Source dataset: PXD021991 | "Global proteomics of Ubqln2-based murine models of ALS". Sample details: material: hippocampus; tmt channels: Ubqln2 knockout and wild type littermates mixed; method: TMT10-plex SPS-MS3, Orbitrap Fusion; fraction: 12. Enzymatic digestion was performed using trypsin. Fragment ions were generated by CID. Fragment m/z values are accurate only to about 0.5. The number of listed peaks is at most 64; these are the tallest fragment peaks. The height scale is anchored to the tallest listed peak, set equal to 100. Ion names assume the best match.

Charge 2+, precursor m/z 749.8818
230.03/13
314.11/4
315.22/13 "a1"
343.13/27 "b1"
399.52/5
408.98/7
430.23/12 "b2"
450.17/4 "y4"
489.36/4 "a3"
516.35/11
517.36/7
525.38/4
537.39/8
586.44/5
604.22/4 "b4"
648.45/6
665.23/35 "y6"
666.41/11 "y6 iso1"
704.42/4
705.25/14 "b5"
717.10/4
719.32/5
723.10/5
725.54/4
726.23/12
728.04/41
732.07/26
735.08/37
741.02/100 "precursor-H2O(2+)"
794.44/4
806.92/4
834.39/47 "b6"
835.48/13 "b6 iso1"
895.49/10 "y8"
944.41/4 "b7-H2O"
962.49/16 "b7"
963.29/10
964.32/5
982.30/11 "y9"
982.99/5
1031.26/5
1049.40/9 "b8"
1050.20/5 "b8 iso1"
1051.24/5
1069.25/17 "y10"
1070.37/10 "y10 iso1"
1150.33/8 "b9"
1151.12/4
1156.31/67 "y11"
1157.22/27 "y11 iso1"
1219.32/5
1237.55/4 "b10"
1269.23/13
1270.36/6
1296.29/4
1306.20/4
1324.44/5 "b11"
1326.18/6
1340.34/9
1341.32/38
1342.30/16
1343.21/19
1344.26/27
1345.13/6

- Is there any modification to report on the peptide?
  Yes, namely a TMT 6/10/11-plex tag on the N-terminus.

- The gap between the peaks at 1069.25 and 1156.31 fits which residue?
  Difference 87.06, in line with serine (S) (residue mass 87.03).

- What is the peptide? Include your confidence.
  #1 (tmt)-LSSSTEQSTSSR - 0.99

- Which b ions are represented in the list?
  b1, b2, b4, b5, b6, b7, b8, b9, b10 and b11.

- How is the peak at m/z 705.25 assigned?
  The ion observed at m/z 705.25 is b5. It represents the first 5 residues (LSSST), charge 1+.